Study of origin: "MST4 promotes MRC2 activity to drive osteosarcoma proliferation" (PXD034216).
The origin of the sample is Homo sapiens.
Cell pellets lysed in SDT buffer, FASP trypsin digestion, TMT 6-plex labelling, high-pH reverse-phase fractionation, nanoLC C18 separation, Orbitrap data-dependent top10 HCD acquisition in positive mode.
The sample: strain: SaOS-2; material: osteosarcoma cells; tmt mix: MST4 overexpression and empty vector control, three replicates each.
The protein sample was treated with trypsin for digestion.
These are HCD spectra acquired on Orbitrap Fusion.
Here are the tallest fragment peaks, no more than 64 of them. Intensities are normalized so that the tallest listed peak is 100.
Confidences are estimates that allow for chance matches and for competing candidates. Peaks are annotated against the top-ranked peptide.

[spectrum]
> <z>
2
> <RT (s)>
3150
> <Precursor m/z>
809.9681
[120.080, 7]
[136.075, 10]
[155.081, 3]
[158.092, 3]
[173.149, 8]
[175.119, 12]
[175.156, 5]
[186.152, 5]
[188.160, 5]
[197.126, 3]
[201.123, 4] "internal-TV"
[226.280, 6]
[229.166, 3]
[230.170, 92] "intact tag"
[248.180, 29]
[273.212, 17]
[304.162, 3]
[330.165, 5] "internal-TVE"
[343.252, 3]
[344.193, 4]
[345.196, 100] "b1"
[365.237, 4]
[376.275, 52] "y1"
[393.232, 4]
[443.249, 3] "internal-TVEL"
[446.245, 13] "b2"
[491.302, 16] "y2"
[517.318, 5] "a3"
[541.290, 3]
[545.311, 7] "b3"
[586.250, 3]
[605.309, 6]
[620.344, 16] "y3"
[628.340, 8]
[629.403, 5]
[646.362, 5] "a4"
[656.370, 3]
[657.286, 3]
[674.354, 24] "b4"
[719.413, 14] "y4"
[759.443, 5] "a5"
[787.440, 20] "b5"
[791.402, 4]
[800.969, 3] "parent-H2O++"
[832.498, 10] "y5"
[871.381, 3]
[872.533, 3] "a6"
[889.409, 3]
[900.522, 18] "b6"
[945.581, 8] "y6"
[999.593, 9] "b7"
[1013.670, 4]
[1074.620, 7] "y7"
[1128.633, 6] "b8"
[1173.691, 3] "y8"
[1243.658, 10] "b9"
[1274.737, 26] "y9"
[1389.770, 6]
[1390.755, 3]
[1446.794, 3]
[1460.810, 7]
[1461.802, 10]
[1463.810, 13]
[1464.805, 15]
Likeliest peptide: [+229.1629]-N[+0.9840]TVELLVEDK[+229.1629], high
Formula: C66[13C]8H125N13[15N]2O24
Precursor error: -0.9 ppm
Share of listed intensity explained: 67%
Backbone bonds with an ion: 9 of 9
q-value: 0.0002
Protein's organism: Homo sapiens
Order taken from the database: none